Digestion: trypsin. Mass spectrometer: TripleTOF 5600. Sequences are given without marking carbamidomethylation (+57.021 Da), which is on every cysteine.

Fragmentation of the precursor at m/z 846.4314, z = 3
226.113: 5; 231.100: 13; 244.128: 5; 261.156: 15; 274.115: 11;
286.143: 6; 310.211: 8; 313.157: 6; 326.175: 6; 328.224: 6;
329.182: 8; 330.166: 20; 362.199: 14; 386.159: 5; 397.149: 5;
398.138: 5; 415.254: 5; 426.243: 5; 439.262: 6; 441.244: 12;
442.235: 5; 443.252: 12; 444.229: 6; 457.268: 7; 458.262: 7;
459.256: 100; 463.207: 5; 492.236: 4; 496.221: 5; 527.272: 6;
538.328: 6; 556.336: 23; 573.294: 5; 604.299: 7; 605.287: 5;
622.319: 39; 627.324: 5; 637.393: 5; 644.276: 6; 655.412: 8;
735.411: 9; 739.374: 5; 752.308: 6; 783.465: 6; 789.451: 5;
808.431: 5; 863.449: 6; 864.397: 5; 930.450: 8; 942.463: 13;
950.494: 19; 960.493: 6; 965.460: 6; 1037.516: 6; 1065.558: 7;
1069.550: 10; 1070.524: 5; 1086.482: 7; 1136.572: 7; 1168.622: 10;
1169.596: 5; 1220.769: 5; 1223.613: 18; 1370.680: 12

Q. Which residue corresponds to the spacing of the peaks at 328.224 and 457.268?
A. The residue matching the gap of 129.044 is glutamate (E), residue mass 129.043.

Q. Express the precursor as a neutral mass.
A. Mass (neutral) 2536.272 Da, computed as (m/z − 1.00728) × 3.

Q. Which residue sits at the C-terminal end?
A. Lysine, written K.

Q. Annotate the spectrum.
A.
- y2-NH3, 244.128
- y2, 261.156
- b3-H2O, 310.211
- b3, 328.224
- internal SQL, 329.182
- internal TEV, 330.166
- y3, 362.199
- b4-H2O, 439.262
- y4-H2O, 441.244
- y4-NH3, 442.235
- internal ITEV, 443.252
- b4, 457.268
- y4, 459.256
- b5-H2O, 538.328
- b5, 556.336
- y5-H2O, 604.299
- y5-NH3, 605.287
- y5, 622.319
- b6-H2O, 637.393
- b6, 655.412
- y6, 735.411
- b7, 783.465
- y7, 863.449
- y8, 950.494
- y9, 1136.572
- y10, 1223.613
- y11, 1370.680

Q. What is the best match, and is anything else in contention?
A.
1) LITEVVQNGNVFSWSQLYPTNK (prob. 90%)